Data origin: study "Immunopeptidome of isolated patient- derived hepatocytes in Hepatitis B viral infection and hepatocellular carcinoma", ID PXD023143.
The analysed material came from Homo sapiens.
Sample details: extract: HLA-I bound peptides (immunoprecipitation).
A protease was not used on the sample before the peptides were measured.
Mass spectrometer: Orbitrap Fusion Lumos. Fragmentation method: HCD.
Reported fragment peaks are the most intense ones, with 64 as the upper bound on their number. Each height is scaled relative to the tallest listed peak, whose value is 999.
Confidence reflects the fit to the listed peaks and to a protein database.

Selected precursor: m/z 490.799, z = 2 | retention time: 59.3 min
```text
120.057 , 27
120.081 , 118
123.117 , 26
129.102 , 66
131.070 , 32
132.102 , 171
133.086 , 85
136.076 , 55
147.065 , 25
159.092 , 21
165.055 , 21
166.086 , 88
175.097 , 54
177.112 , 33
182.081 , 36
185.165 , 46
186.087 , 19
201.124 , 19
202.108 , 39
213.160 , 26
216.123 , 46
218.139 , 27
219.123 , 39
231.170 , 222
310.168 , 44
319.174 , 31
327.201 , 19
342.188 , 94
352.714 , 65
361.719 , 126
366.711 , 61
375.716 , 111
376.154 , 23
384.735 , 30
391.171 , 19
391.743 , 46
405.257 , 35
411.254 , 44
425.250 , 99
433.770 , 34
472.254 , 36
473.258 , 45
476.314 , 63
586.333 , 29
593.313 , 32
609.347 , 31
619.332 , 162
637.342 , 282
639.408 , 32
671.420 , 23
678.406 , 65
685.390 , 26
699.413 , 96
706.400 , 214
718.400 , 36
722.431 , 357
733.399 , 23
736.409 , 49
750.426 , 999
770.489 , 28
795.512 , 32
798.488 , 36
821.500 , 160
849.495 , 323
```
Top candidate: GQRPPTIVL
P(correct): 0.99
Molecular formula: C44H77N13O12
Explained intensity: 61%
Source protein: E3 ubiquitin-protein ligase RLIM (RLIM, Q9NVW2)
Position in protein: 313-321
Measured neutral mass: 979.583 Da
Order not fixed by the main ion series: G1-Q2, P4-T6
Fragment matches: 132.102 [y1] | 186.087 [b2] | 213.160 [y2-H2O] | 231.170 [y2] | 310.168 [b6-H2O++] | 319.174 [b6++] | 342.188 [b3] | 366.711 [b7-H2O++] | 375.716 [b7++] | 425.250 [b8++] | 609.347 [a6] | 619.332 [b6-H2O] | 637.342 [b6] | 639.408 [y6] | 722.431 [a7] | 733.399 [b7-NH3] | 750.426 [b7] | 795.512 [y7] | 821.500 [a8] | 849.495 [b8]